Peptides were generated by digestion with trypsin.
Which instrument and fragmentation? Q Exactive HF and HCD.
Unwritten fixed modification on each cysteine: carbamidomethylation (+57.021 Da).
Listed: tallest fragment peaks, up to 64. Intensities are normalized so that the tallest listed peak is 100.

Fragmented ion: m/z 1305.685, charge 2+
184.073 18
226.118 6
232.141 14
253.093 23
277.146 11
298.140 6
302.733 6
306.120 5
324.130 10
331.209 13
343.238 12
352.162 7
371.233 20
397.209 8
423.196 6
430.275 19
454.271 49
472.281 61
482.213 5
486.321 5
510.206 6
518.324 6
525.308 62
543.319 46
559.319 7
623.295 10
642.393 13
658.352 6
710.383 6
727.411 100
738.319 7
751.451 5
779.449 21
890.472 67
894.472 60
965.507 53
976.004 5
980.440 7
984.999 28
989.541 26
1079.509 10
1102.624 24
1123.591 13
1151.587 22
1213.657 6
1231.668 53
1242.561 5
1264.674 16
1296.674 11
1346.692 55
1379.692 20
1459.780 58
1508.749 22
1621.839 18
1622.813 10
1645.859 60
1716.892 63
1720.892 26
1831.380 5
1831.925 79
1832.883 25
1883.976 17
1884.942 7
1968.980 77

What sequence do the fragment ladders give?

Precursor at m/z 1305.685 and 2+, hence neutral mass 2609.355 Da.

y ladder from the C-terminus, baseline water + proton = 19.018:
y2 232.141: +213.123 = possibly G + R, or N + V
y3 331.209: +99.068 = V
y4 430.275: +99.066 = V
y5 559.319: +129.044 = E
y7 727.411: +168.092 = possibly A + P
y8 890.472: +163.061 = Y
y9 989.541: +99.069 = V
y10 1102.624: +113.083 = L/I
y11 1231.668: +129.044 = E
y12 1346.692: +115.024 = D
y13 1459.780: +113.088 = L/I
y14 1645.859: +186.079 = W
y15 1716.892: +71.033 = A
y16 1831.925: +115.033 = D
y17 1968.980: +137.055 = H
Beyond the last y ion, up to the whole peptide (MH+): 641.38 = a gap, left open

In the b series, reading runs from the N-terminus and begins at a proton (1.007):
b? 371.233: +370.226 = a gap, left open
b? 472.281: +101.048 = T
b? 543.319: +71.038 = A
b? 642.393: +99.074 = V
b? 779.449: +137.056 = H
b? 894.472: +115.023 = D
b? 965.507: +71.035 = A
b? 1151.587: +186.080 = W
b? 1264.674: +113.087 = L/I
b? 1379.692: +115.018 = D
b? 1508.749: +129.057 = E
b? 1621.839: +113.090 = L/I
b? 1720.892: +99.053 = V

Sequence with mass gaps: <gap 370.226>TAVHDAWLDELVY<gap 168.092>EVV<gap 213.123>. I and L are not distinguished.

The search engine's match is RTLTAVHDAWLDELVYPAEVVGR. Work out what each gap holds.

370.226: RTL, 370.233 by calculation
168.092: PA, 168.090 by calculation
213.123: GR, 213.123 by calculation
Whole peptide: calculated 2609.360 Da, measured 2609.355.

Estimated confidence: very high, 99%
Peak labels: y2 232.141; internal HD 253.093; internal PAE 298.140; internal HDA 324.130; y3 331.209; a3 343.238; internal VHD 352.162; b3 371.233; internal PAEV 397.209; internal AVHD 423.196; y4 430.275; b4-H2O 454.271; b4 472.281; internal HDAW 510.206; b5-H2O 525.308; b5 543.319; y5 559.319; b6 642.393; y7-NH3 710.383; y7 727.411; b7 779.449; y8 890.472; b8 894.472; b9 965.507; y17-H2O 2+ 976.004; y17 2+ 984.999; y9 989.541; y10 1102.624; b10 1151.587; y11-H2O 1213.657; y11 1231.668; b11 1264.674; prec-H2O 2+ 1296.674; y12 1346.692; b12 1379.692; y13 1459.780; b13 1508.749; b14 1621.839; y14 1645.859; y15 1716.892; b15 1720.892; y16 1831.925; b16 1883.976; y17 1968.980